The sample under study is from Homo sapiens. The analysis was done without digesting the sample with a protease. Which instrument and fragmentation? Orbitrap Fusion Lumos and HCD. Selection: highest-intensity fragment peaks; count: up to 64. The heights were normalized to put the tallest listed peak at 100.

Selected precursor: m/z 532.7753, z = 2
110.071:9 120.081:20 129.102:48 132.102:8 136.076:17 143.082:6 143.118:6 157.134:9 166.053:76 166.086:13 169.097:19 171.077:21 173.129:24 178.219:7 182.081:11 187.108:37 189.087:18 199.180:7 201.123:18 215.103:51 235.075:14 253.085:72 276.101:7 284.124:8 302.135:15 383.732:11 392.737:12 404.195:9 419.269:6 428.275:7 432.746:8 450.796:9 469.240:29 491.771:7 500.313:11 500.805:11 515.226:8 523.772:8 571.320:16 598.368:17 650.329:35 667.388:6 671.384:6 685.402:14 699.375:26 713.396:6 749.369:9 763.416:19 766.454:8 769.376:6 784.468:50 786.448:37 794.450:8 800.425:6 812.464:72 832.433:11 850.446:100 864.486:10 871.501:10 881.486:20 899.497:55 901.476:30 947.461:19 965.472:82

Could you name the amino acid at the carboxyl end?
That is methionine (M).

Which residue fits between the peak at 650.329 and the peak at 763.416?
The spacing comes out at 113.087. That corresponds to leucine or isoleucine (L/I), residue mass 113.084.

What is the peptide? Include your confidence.
VDSLRQLSM[Oxidation]
Confidence in the match: high

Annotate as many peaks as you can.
[(166.053, "y1"), (253.085, "y2"), (650.329, "y5"), (763.416, "y6"), (850.446, "y7"), (965.472, "y8"), (215.103, "b2"), (302.135, "b3"), (571.320, "b5"), (699.375, "b6"), (812.464, "b7"), (899.497, "b8"), (189.087, "y2-CH4SO"), (235.075, "y2-H2O"), (786.448, "y7-CH4SO"), (832.433, "y7-H2O"), (901.476, "y8-CH4SO"), (947.461, "y8-H2O"), (284.124, "b3-H2O"), (794.450, "b7-H2O"), (881.486, "b8-H2O"), (187.108, "a2"), (671.384, "a6"), (784.468, "a7"), (871.501, "a8"), (523.772, "p-H2O²⁺"), (173.129, "internal SL-CO"), (201.123, "internal SL")]

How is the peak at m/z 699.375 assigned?
m/z: 699.375 | Ion: b6 | Description: the first 6 residues (VDSLRQ), charge 1+

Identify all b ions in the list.
b2, b3, b5, b6, b7 and b8.

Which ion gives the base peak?
For m/z 850.446, the assignment is y7: the last 7 residues (SLRQLSM), charge 1+.

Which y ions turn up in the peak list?
y1, y2, y5, y6, y7 and y8.